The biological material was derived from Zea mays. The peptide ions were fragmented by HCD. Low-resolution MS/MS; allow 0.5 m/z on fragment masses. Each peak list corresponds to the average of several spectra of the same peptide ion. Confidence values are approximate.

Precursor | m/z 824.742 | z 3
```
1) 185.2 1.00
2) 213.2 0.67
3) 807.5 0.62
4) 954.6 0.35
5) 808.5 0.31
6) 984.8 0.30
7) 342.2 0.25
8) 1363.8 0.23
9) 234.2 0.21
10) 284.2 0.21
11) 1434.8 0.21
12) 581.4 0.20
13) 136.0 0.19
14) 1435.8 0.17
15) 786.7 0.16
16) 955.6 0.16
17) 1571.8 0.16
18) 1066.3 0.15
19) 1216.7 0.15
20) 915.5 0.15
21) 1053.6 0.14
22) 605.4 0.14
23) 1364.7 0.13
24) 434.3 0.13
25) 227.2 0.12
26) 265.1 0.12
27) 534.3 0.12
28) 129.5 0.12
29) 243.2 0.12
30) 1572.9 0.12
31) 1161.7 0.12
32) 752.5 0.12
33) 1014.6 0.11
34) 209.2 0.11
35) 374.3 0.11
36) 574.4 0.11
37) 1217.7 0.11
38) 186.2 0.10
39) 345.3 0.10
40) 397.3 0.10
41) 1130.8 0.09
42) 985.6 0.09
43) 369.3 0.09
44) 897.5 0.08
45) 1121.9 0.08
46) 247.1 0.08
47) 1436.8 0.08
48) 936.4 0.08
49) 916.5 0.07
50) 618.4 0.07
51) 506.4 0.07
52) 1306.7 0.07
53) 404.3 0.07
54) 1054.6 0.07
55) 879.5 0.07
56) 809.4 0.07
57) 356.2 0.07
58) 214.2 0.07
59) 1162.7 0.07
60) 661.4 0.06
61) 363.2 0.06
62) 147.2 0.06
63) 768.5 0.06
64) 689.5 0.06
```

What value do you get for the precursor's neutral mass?
That works out to 2471.204 Da: (m/z − 1.00728) × 3.

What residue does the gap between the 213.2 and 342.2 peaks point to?
The gap amounts to 129.0; the matching residue is glutamate (E) at residue mass 129.0.

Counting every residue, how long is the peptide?
The peptide has 21 residues.

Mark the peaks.
y_1: 147.2
y_2: 234.2
y_3: 363.2
y_4: 434.3
y_5: 581.4
y_7: 807.5
y_7++: 404.3
y_8: 954.6
y_9: 1053.6
y_10: 1216.7
y_11: 1363.8
y_12: 1434.8
y_13: 1571.8
y_13++: 786.7
y_17++: 984.8
y_18++: 1066.3
y_19++: 1130.8
b_2: 213.2
b_3: 342.2
y_3-H2O: 345.3
a_2: 185.2
a_5: 574.4
a_6: 689.5
imm Y: 136.0
y_7 isotope: 808.5
y_8 isotope: 955.6
y_9 isotope: 1054.6
y_10 isotope: 1217.7
y_11 isotope: 1364.7
y_12 isotope: 1435.8
y_13 isotope: 1572.9

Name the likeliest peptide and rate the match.
- VLEYPDAIHAFYVFPEFAESK: almost certain, 99%